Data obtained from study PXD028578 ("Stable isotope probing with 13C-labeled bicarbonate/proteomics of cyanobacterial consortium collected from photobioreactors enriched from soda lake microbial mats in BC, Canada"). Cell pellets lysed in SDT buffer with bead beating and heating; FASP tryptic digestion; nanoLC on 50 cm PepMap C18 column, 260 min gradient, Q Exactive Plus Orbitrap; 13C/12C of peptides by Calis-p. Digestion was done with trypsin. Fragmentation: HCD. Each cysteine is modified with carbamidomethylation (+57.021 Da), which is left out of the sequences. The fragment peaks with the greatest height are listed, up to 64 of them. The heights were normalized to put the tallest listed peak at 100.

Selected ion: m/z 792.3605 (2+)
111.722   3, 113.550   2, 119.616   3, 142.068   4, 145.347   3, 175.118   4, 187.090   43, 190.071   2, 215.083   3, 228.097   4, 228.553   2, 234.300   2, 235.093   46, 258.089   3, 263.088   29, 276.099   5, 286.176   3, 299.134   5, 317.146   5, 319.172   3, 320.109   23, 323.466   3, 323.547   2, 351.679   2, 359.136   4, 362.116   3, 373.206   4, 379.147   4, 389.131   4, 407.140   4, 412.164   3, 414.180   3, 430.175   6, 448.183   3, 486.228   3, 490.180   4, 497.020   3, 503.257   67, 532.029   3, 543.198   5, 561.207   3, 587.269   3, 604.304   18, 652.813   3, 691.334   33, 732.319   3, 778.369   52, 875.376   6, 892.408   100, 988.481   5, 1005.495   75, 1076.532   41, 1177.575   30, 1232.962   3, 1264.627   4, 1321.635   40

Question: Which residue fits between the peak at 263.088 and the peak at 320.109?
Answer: gap=57.021; residue=glycine (G); residue mass=57.021

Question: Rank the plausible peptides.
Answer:
- MMGSTALNSSTPSGSR (99%)

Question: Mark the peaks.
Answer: y1 at 175.118 | a2 at 235.093 | MGS-H2O internal at 258.089 | b2 at 263.088 | MGS internal at 276.099 | TAL internal at 286.176 | GSTA internal at 317.146 | y3 at 319.172 | b3 at 320.109 | STAL internal at 373.206 | a4 at 379.147 | b4-H2O at 389.131 | b4 at 407.140 | y5-NH3 at 486.228 | b5-H2O at 490.180 | y5 at 503.257 | y6 at 604.304 | y14-NH3²⁺ at 652.813 | y7 at 691.334 | y8 at 778.369 | b9-H2O at 875.376 | y9 at 892.408 | y10 at 1005.495 | y11 at 1076.532 | y12 at 1177.575 | y14 at 1321.635